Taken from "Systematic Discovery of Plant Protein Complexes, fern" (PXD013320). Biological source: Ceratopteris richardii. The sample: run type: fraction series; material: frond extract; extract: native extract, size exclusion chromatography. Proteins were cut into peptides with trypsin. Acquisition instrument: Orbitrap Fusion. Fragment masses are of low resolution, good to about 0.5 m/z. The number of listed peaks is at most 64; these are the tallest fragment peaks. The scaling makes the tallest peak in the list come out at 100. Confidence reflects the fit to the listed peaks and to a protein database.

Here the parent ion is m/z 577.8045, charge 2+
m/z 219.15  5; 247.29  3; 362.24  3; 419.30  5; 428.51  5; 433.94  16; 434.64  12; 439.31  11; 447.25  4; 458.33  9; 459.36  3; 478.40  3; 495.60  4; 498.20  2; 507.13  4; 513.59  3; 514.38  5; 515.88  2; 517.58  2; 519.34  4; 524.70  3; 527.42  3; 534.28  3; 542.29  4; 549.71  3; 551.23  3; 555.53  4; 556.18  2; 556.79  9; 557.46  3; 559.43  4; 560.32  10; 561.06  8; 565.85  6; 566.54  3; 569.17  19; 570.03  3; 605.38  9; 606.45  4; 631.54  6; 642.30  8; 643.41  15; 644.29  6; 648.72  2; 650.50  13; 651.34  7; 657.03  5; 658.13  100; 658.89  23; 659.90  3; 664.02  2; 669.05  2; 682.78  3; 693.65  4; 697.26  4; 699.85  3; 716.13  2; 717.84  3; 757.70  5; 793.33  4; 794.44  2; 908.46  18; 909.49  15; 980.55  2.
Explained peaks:
m/z 458.33: y(4)
m/z 605.38: y(5) +F
m/z 793.33: y(7) +GM
m/z 908.46: y(8) +D
m/z 247.29: b(2) +VF
m/z 362.24: b(3) +D
m/z 419.30: b(4) +G
m/z 697.26: b(6) +MF
m/z 980.55: b(9) +GLL
m/z 219.15: a(2)
m/z 459.36: y(4) M+1
m/z 606.45: y(5) M+1
m/z 794.44: y(7) M+1
Top candidate: VFDGMFGLLR - 0.90
Theoretical neutral mass: 1153.5954 Da
Precursor mass error: -0.8 ppm
Cleavages seen: 6 of 9
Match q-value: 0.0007
Observed mass: 1153.594 Da